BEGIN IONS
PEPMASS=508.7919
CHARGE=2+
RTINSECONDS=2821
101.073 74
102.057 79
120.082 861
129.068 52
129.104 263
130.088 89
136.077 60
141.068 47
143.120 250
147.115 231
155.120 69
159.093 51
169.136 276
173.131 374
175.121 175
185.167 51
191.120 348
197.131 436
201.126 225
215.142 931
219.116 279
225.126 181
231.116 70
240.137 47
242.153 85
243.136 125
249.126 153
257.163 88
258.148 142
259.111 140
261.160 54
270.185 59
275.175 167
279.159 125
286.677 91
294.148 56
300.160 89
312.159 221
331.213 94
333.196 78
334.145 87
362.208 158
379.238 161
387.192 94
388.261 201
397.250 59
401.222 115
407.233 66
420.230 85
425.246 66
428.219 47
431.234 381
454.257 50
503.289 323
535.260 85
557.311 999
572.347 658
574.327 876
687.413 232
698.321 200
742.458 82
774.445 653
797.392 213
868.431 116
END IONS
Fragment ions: 147.115 (y1 +K); 275.175 (y2 +Q); 388.261 (y3 +L); 503.289 (y4 +D); 574.327 (y5 +A); 687.413 (y6 +L); 774.445 (y7 +S); 243.136 (b2 +EL); 129.104 (y1-H2O); 130.088 (y1-NH3); 257.163 (y2-H2O); 258.148 (y2-NH3); 225.126 (b2-H2O); 312.159 (b3-H2O); 425.246 (b4-H2O); 102.057 (a1); 215.142 (a2); 300.160 (int(LAD)); 387.192 (int(SLAD)); 428.219 (int(ADLQ)); 101.073 (imm. Q)
Potential peptides:
1) ELSLADLQK - 99%
PTMs: none
Calculated mass: 1015.5550 Da
Matched intensity: 39%
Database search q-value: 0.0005
From protein: Large ribosomal subunit protein uL29 (rpmC, A0AB35FZN4)
Species: Leuconostoc gelidum
Order taken from the database: E1-L2
Looks chimeric with: FAVYDSWK, charge 2, m/z 508.25; its peaks: 219.116 (b2); 333.196 (y2); 420.230 (y3); 535.260 (y4); 698.321 (y5); 797.392 (y6); 868.431 (y7)

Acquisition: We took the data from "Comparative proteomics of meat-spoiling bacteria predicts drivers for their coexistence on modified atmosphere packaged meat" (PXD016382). Sample conditions: material: bacterial cells; medium: meat simulation medium; time: exponential growth phase. The protease here was trypsin. Precursors were fragmented using HCD; instrument: Q Exactive HF-X.